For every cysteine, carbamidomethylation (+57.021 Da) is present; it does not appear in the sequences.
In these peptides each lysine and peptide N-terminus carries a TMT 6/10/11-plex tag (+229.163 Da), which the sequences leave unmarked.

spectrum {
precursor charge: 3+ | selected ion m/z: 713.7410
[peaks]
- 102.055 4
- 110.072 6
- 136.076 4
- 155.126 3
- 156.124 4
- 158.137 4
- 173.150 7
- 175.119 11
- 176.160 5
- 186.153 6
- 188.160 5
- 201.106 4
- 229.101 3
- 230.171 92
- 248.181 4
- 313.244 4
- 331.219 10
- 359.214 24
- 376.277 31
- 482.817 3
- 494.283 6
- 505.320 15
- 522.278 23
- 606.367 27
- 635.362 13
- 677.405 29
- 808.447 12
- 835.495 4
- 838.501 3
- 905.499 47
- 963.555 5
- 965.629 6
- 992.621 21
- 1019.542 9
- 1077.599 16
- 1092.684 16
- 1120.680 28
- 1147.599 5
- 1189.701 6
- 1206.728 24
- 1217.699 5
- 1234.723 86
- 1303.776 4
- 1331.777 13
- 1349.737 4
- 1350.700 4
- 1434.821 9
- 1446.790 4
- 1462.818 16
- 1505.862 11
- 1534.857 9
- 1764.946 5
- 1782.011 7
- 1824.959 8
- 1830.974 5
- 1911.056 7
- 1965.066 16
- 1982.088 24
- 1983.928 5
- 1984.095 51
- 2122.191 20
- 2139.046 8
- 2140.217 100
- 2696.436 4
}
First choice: EYIKQNPMATEK
Match probability: 0.99
Elemental formula: C87[13C]12H162N19[15N]3O27S
Error: -0.1 ppm
Explained intensity: 59%
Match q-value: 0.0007
Species: Homo sapiens
Observed mass: 2138.201 Da
Fragment matches: tag ion = 230.17; b6 = 1234.72; y6 = 905.50; y1 = 376.28; y4 = 677.41; b5 = 1120.68; y3 = 606.37; b1 = 359.21; a6 = 1206.73; b2 = 522.28; b4 = 992.62; a5 = 1092.68; b8 = 1462.82; y2 = 505.32; b3 = 635.36; b7 = 1331.78; y5 = 808.45; a1 = 331.22; a8 = 1434.82; y7 = 1019.54; a2 = 494.28; y8 = 1147.60; b6-NH3 = 1217.70; imm. Y = 136.08; a7 = 1303.78; internal PM-CO = 201.11; imm. E = 102.06; internal PM = 229.10

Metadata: The sample derives from Homo sapiens. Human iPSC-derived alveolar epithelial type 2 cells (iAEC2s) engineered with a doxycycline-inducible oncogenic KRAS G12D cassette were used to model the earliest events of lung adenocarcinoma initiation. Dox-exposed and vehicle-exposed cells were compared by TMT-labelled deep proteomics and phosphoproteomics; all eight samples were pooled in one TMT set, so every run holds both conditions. The proteins underwent trypsin digestion. The peptides were measured on Q Exactive HF-X. Processing: isotope clusters collapsed and converted to charge 1; other peaks left as measured.